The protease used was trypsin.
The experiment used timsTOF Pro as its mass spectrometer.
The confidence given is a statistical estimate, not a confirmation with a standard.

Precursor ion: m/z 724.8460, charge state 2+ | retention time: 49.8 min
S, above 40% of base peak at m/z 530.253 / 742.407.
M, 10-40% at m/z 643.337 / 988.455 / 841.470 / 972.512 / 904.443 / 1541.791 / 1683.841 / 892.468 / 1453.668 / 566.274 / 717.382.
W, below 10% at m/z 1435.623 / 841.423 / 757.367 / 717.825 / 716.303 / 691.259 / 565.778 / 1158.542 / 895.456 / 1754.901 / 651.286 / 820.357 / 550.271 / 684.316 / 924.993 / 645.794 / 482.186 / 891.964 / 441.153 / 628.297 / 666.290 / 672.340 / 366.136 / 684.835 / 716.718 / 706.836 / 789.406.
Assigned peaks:
530.253	y5
643.337	y6
742.407	y7
841.470	y8
972.512	y9
Possible identities:
1. GNSSMMVVLPNDGK	strong
Modifications: none
Calculated monoisotopic mass: 1447.6799 Da
Mass error: -1.7 ppm
Share of listed intensity explained: 43%
Backbone bonds with an ion: 5 of 13
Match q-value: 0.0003
Precursor neutral mass: 1447.677 Da